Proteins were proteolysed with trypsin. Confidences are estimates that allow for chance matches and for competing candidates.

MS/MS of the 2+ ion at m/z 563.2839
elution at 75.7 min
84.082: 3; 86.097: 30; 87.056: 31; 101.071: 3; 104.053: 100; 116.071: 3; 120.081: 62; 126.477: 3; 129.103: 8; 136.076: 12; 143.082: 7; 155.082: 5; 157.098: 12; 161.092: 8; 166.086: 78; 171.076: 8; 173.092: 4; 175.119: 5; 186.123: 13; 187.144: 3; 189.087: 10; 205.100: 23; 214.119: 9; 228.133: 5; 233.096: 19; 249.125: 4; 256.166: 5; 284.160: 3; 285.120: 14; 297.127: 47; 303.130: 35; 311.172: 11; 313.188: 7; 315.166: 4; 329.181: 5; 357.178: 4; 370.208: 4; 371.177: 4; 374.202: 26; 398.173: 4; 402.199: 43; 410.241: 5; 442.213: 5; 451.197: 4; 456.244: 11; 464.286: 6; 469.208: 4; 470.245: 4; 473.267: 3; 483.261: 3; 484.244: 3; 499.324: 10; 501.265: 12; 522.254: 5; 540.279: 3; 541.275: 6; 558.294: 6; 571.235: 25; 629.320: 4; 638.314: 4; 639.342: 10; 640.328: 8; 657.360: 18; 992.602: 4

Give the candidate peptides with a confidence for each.
STNVVGVATMF
Confidence in the match: near certain, 99%

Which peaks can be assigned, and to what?
* 87.056 = imm N
* 104.053 = imm M
* 120.081 = imm F
* 129.103 = int. VG-28
* 155.082 = int. AT-18
* 157.098 = int. VG
* 161.092 = a2
* 166.086 = y1
* 171.076 = b2-18
* 173.092 = int. AT
* 186.123 = int. NV-28
* 189.087 = b2
* 205.100 = int. TM-28
* 214.119 = int. NV
* 228.133 = int. GVA
* 233.096 = int. TM
* 256.166 = int. VVG
* 285.120 = b3-18
* 297.127 = y2
* 303.130 = b3
* 313.188 = int. NVV
* 315.166 = int. TNV
* 329.181 = int. GVAT
* 370.208 = int. NVVG
* 374.202 = a4
* 398.173 = y3
* 402.199 = b4
* 451.197 = y4-18
* 469.208 = y4
* 483.261 = b5-18
* 484.244 = b5-17
* 501.265 = b5
* 540.279 = b6-18
* 558.294 = b6
* 639.342 = b7-18
* 640.328 = b7-17
* 657.360 = b7

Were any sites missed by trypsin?
Count: 0.

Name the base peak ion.
mz=104.053; ion=imm M; description=the immonium ion of methionine

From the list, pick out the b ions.
b2, b3, b4, b5, b6 and b7.